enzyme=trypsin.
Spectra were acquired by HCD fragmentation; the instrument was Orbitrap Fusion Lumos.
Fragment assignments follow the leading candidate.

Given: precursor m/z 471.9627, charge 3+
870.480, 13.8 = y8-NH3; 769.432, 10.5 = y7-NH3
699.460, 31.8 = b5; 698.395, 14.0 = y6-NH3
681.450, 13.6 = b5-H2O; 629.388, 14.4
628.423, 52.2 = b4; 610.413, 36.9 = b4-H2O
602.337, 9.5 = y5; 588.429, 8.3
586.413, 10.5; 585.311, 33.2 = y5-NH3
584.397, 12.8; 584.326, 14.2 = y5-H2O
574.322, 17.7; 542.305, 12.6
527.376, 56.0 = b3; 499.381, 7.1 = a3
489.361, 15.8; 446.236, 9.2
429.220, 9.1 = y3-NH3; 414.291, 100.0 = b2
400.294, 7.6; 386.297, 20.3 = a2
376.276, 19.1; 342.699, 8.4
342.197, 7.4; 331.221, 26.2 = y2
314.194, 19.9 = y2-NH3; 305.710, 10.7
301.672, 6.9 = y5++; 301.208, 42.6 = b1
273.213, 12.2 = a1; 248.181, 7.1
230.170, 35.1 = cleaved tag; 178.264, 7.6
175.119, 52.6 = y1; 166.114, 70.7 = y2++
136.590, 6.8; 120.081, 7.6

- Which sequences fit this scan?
  [TMT6plex]-AIITALGVDRR
Probability correct: 0.99
Could also be: none

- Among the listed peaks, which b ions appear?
  b1, b2, b3, b4 and b5.

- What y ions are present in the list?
  y1, y2 and y5.

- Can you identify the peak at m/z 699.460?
  At m/z 699.460 the ion is b5, which denotes the first 5 residues (AIITA), charge 1+.